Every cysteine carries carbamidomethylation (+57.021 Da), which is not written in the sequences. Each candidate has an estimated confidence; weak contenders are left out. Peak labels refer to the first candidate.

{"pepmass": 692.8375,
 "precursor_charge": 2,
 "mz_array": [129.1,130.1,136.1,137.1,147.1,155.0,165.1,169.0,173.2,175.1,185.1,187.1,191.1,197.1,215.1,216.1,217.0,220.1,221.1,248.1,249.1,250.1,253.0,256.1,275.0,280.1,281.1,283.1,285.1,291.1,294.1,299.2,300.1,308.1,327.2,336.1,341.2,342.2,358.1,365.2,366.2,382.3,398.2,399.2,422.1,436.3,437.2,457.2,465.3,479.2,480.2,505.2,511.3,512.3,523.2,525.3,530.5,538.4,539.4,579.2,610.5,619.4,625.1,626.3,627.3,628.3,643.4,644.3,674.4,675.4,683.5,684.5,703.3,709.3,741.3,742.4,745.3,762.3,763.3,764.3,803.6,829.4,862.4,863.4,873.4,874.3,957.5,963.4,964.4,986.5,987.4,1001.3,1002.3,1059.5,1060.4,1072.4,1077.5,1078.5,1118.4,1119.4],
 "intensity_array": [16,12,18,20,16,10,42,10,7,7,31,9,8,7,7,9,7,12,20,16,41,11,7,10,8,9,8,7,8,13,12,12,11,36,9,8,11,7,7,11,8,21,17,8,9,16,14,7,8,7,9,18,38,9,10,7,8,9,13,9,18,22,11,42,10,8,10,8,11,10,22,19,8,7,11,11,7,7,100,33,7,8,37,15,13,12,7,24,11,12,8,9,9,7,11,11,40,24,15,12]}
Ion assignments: {"185.1": "y1", "280.1": "a2", "299.2": "y2", "308.1": "b2", "382.3": "y6^2", "398.2": "y3", "422.1": "b3", "505.2": "b4-18", "511.3": "y4", "512.3": "y4 isotope", "523.2": "b4", "539.4": "y9^2", "619.4": "y10^2", "626.3": "y5", "627.3": "y5 isotope", "741.3": "b6-18", "745.3": "y6-18", "763.3": "y6", "764.3": "y6 isotope", "862.4": "y7", "863.4": "y7 isotope", "963.4": "y8", "964.4": "y8 isotope", "1059.5": "y9-18", "1060.4": "y9-17", "1077.5": "y9", "1078.5": "y9 isotope"}
Leading candidate: FCNTVHDIVNR[Label:13C(6)15N(4)]
Certainty: 0.99
Modified residues: a heavy SILAC label on R11
Molecular formula: C52[13C]6H91N15[15N]4O18S
Calculated monoisotopic mass: 1383.6593 Da
Error: +0.8 ppm
Matched intensity: 43%
Backbone bonds with an ion: 10 of 10
Species: Homo sapiens
Order taken from the database: none

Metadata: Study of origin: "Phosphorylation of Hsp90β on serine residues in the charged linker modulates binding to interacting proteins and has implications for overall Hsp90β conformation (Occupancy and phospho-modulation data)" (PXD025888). The material is from Homo sapiens. Instrument for these spectra: Orbitrap Fusion. Fragment masses are of low resolution, good to about 0.5 m/z.